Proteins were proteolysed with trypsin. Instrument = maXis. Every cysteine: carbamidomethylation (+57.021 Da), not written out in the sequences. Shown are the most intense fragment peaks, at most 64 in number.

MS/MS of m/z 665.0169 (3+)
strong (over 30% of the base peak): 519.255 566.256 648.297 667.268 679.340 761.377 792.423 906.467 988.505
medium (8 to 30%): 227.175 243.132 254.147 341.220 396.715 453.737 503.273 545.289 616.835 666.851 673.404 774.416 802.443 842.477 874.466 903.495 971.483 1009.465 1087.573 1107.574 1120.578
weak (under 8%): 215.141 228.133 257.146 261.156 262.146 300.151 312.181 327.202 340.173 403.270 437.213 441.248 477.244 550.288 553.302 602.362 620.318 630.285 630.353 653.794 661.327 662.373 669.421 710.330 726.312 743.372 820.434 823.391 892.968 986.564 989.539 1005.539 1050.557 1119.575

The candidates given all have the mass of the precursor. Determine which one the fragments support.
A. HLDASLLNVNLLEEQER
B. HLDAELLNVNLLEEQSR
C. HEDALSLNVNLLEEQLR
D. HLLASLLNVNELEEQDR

The answer is B, HLDAELLNVNLLEEQSR. Looking at matched b and y ions, we get 1 for A, 18 for B, 1 for C and 1 for D.

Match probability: 99%
Annotation:
| m/z | ion |
|---|---|
| 761.38 | y6 |
| 648.30 | y5 |
| 679.34 | b6 |
| 906.47 | b8 |
| 988.51 | y8 |
| 519.26 | y4 |
| 792.42 | b7 |
| 566.26 | b5 |
| 874.47 | y7 |
| 396.72 | b7²⁺ |
| 616.84 | b11²⁺ |
| 503.27 | b9²⁺ |
| 1087.57 | y9 |
| 453.74 | b8²⁺ |
| 243.13 | internal EL |
| 774.42 | b7-H2O |
| 227.18 | internal LL |
| 971.48 | y8-NH3 |
| 341.22 | internal LLN |
| 1005.54 | b9 |
| 1119.58 | b10 |
| 228.13 | internal LN |
| 441.25 | internal LNVN |
| 630.29 | y5-H2O |
| 327.20 | internal LNV |
| 215.14 | internal EL-CO |
| 661.33 | b6-H2O |
| 437.21 | b4 |
| 743.37 | y6-H2O |
| 340.17 | b6²⁺ |